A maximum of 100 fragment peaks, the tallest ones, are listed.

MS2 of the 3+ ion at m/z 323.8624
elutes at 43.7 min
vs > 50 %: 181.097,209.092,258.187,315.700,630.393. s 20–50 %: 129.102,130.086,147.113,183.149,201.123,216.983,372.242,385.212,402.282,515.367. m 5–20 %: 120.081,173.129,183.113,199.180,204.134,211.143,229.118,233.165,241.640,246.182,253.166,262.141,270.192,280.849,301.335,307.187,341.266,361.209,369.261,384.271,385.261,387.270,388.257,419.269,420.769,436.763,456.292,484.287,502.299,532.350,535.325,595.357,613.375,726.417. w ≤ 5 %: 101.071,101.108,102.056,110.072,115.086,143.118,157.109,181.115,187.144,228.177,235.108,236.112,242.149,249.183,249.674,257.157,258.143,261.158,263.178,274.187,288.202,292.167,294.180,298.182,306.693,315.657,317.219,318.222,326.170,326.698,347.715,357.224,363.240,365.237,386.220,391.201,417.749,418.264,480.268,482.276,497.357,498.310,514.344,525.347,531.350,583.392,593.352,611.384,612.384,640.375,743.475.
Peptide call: EPIDLRVK
Reliability: 0.99
Could also be: n/a
Modified residues: none | Molecular formula: C43H76N12O13 | Theoretical neutral mass: 968.5655 Da | Mass error: -0.1 ppm | Share of listed intensity explained: 61% | Measured neutral mass: 968.565 Da
Explained peaks:
| m/z | ion |
|---|---|
| 101.108 | K immonium |
| 102.056 | a1 |
| 129.102 | y1-H2O |
| 130.086 | y1-NH3 |
| 147.113 | y1 |
| 183.149 | internal PI-CO |
| 201.123 | internal ID-CO |
| 209.092 | b2-H2O |
| 211.143 | internal PI |
| 229.118 | internal ID |
| 246.182 | y2 |
| 249.674 | y4-NH3++ |
| 258.187 | y4++ |
| 270.192 | internal LR |
| 280.849 | y7+++ |
| 306.693 | y5-H2O++ |
| 307.187 | y5-NH3++ |
| 315.700 | y5++ |
| 326.170 | internal PID |
| 363.240 | y6-H2O++ |
| 369.261 | internal LRV |
| 372.242 | y6++ |
| 384.271 | y3-H2O |
| 402.282 | y3 |
| 420.769 | y7++ |
| 484.287 | internal DLRV |
| 497.357 | y4-H2O |
| 515.367 | y4 |
| 595.357 | internal PIDLR |
| 612.384 | y5-H2O |
| 630.393 | y5 |
| 743.475 | y6 |

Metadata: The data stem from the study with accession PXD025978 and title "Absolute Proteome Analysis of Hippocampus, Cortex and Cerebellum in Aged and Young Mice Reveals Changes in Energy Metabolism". Taxonomy: Mus musculus. Sample conditions: strain: C57BL/10J; extract: SDS lysate, MED FASP LysC and trypsin digest. Proteins were cut into peptides with trypsin. Instrument: Q Exactive HF (fragmentation by HCD).